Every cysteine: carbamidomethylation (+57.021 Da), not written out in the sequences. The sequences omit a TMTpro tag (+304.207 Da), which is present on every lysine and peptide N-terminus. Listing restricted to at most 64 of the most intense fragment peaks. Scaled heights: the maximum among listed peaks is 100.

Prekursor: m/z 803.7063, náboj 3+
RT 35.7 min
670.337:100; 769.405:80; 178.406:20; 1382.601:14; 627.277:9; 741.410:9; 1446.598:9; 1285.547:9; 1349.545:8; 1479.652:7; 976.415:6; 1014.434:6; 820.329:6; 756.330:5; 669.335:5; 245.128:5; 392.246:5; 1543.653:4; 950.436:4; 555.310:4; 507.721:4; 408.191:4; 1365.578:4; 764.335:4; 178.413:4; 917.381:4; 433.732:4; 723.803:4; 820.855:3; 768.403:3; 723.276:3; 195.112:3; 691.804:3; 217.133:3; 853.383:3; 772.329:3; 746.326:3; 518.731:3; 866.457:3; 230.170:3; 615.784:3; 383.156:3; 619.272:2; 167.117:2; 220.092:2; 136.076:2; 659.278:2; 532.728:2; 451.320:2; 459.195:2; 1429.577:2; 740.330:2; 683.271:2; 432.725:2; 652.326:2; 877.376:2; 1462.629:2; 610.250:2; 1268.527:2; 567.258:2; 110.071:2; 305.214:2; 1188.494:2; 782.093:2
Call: SYDVPPPPM(+15.99)EPDHPFYSN
Probability: 98%
Mods: oxidation on M9
Monoisotopic mass: 2408.0956 Da
Cleavages seen: 12 of 17
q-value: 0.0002
Specificity: one end was not made by the enzyme
Order taken from the database: P8-E10, P11-D12, P14-F15, S17-N18
Peak assignments: immonium H 110.071, immonium Y 136.076, internal PP-CO 167.117, internal PP 195.112, internal PF-CO 217.133, y2 220.092, internal PF 245.128, intact tag 305.214, y3 383.156, b1 392.246, internal PFY 408.191, b2 555.310, y5-NH3 610.250, y5 627.277, b3-H2O 652.326, b3 670.337, internal PPM(+15.99)EPD 683.271, y12-CH4SO++ 691.804, internal PM(+15.99)EPDH 723.276, y12++ 723.803, y13-CH4SO++ 740.330, a4 741.410, y6-H2O 746.326, y6 764.335, b4 769.405, y13++ 772.329, y14++ 820.855, b5 866.457, y8 976.415, y10-CH4SO 1188.494, y11-CH4SO 1285.547, y11 1349.545, y12-CH4SO 1382.601, y12-NH3 1429.577, y12 1446.598, y13-CH4SO 1479.652, y13 1543.653

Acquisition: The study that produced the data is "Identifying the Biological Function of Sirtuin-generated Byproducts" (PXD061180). Organism(s): Homo sapiens. Conditions of this sample: strain: HCT116; material: cell lysate; extract: soluble fraction after 48-58 °C heat gradient; multiplexed treatments: water control, O-acetyl-ADP-ribose, ADP-ribose, nicotinamide, NAD, AMP (1 mM each). The peptides come from proteins digested with trypsin. The peptide ions were fragmented by HCD; the mass spectrometer was Orbitrap Fusion Lumos.